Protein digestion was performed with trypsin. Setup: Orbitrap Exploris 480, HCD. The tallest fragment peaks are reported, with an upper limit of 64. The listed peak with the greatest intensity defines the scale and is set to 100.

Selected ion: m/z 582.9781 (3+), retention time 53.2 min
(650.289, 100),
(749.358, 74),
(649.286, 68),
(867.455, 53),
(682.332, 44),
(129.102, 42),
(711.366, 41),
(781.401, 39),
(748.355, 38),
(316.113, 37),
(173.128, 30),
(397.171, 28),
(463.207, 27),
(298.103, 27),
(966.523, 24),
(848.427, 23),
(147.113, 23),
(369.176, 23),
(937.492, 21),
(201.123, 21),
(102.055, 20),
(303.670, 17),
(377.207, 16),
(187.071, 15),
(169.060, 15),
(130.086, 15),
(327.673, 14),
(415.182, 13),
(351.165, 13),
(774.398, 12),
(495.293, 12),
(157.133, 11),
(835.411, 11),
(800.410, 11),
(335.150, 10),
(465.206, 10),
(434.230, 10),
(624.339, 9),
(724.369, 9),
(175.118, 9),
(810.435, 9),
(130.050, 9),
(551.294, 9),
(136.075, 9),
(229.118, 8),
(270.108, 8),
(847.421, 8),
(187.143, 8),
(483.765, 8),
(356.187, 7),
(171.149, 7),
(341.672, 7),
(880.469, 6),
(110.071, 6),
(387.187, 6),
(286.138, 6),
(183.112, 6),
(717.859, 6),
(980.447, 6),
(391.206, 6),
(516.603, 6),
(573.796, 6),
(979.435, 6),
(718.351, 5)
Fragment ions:
102.055	imm. E
110.071	imm. H
129.102	y1-H2O
130.086	y1-NH3
136.075	imm. Y
147.113	y1
173.128	a2
183.112	b2-H2O
201.123	b2
341.672	b6 2+
356.187	y6 2+
391.206	b7 2+
434.230	y8 2+
483.765	y9 2+
495.293	y4
551.294	b5
624.339	y5
682.332	b6
711.366	y6
724.369	y13 2+
781.401	b7
810.435	y7
867.455	y8
880.469	b8
937.492	b9
966.523	y9
Top candidate: SLVHNMVVGVSEGYKK
Confidence: almost certain
Modifications: none | Calculated monoisotopic mass: 1745.9134 Da | Error: -0.6 ppm | Bonds covered: 11 of 15 | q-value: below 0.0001 | Neutral mass: 1745.912 Da | Stretches of unproven order: S1-L2, H4-N5, G13-K15
Probable second peptide in the scan: EGEVVWQC[Carbamidomethyl]R (2+, m/z 581.77): y1 175.118, b2 187.071, b3 316.113, y2 335.150, b4 415.182, y3 463.207, y4 649.286, y5 748.355, y6 847.421